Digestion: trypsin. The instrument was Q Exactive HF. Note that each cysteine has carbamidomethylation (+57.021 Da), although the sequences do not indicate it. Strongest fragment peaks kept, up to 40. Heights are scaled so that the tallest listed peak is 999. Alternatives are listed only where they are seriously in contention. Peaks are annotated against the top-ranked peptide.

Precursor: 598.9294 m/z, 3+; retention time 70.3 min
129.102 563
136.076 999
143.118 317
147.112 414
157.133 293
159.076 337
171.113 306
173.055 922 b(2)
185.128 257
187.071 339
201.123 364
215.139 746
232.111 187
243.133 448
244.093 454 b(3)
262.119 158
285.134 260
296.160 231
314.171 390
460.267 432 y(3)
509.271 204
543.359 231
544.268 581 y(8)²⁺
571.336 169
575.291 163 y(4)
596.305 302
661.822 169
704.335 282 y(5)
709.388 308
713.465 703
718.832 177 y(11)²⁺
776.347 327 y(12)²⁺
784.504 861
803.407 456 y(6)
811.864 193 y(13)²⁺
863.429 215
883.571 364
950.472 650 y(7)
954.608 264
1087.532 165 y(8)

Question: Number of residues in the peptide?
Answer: Residues: 15.

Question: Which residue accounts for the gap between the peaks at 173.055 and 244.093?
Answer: The interval measures 71.038 and matches alanine (A), residue mass 71.037.

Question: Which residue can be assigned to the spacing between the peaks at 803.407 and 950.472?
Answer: A difference of 147.065 is observed; it matches phenylalanine (F), residue mass 147.068.

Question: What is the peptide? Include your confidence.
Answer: DGADDSFHFVEDWVR
Confidence in the match: near certain, 99%
Not ruled out: none found

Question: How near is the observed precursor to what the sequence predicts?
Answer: The m/z calculates to 598.9288, so the error is +1.0 ppm.

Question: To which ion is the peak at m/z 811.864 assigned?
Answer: The ion y(13)²⁺ gives the peak at m/z 811.864; it corresponds to the last 13 residues (ADDSFHFVEDWVR), charge 2+.